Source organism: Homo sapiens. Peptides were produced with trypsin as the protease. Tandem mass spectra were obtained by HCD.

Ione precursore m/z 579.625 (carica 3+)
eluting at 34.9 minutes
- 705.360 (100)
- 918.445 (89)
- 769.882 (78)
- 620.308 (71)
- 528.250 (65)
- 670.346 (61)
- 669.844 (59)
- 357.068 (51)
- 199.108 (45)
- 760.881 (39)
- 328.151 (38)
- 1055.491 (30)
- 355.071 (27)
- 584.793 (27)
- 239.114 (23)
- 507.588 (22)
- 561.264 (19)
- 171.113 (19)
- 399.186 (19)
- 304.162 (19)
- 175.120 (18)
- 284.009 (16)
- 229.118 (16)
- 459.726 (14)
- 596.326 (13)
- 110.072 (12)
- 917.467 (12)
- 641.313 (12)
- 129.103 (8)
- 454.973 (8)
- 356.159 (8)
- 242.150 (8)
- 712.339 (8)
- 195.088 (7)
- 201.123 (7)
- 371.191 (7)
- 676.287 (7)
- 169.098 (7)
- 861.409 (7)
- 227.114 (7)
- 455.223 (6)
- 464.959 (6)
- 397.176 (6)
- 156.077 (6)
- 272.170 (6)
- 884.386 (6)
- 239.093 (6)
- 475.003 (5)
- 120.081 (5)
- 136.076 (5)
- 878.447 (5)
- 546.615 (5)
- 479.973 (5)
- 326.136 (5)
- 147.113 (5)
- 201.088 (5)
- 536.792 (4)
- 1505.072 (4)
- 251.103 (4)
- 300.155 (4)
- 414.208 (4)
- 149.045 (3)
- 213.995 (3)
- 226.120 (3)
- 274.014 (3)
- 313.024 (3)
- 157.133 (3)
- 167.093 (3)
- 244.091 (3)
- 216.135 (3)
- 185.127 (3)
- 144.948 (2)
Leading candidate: [Acetyl]-GVEAVAIHGGKDQEER - 0.99
Modified residues: acetylation on the N-terminus; Formula: C72H117N23O27; Monoisotopic mass: 1735.8489 Da; Backbone bonds with an ion: 12 of 15; Protein match: Probable ATP-dependent RNA helicase DDX41 (DDX41, Q9UJV9); Position in protein: 456-471; Stretches of unproven order: H8-G9, G10-K11, Q13-E14
Peak annotations:
110.07 H immonium
157.13 internal-AI-CO
167.09 internal-HG-CO
171.11 a2
175.12 y1
185.13 internal-AI
195.09 internal-HG
199.11 b2
201.09 internal-EA
201.12 internal-VE-CO
229.12 internal-VE
242.15 internal-AVA
244.09 internal-DQ
300.16 a3
304.16 y2
328.15 b3
371.19 a4
399.19 b4
528.25 y9²⁺
546.62 y15³⁺
561.26 y4
584.79 y10²⁺
620.31 y11²⁺
669.84 y12²⁺
670.35 y12²⁺+i
676.29 y5
705.36 y13²⁺
760.88 y14-H2O²⁺
769.88 y14²⁺
861.41 y7
1055.49 y9